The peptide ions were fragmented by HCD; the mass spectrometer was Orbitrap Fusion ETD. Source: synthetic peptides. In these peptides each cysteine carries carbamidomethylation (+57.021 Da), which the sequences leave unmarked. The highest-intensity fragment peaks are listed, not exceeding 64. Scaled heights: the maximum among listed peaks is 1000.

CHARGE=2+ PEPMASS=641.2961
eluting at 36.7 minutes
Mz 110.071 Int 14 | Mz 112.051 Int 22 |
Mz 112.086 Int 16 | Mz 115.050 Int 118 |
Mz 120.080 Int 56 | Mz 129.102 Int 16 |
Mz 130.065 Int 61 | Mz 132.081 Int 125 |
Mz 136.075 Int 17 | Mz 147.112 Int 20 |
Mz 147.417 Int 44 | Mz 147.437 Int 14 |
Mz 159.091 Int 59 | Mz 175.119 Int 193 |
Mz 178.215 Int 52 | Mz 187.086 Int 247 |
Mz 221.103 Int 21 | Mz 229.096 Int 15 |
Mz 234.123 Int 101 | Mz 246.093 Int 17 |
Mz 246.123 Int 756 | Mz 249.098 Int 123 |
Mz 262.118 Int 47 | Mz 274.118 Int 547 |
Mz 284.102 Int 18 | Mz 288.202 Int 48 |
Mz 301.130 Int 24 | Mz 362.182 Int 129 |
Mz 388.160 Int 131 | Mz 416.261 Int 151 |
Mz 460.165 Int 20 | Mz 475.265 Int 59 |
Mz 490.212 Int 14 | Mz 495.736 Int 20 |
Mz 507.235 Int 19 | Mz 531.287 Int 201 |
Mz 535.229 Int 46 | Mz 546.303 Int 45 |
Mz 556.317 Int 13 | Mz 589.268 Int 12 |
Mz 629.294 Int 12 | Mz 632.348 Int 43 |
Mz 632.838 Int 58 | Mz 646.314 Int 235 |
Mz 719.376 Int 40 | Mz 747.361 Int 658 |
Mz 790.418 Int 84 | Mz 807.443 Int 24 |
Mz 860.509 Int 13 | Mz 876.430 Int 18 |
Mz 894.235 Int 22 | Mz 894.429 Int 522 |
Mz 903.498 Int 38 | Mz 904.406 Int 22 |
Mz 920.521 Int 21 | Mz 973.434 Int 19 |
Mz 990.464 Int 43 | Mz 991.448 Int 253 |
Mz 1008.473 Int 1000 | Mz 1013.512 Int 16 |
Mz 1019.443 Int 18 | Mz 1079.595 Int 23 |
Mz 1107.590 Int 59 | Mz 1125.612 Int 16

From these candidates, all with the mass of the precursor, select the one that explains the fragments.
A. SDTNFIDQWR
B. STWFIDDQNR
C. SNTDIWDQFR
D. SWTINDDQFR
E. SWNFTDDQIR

The answer is SWNFTDDQIR, option E.

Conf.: 99%
Fragment annotation: 175.119 (y1 +R); 288.202 (y2 +I); 416.261 (y3 +Q); 531.287 (y4 +D); 646.314 (y5 +D); 747.361 (y6 +T); 894.429 (y7 +F); 1008.473 (y8 +N); 274.118 (b2 +SW); 388.160 (b3 +N); 535.229 (b4 +F); 990.464 (y8-18); 991.448 (y8-17); 495.736 (y8-18^2+); 589.268 (y9-17^2+); 246.123 (a2); 507.235 (a4); 234.123 (int(NF-28)); 262.118 (int(NF)); 301.130 (int(WN)); 460.165 (int(TDDQ)); 112.086 (R-17 immonium); 120.080 (F immonium); 159.091 (W immonium)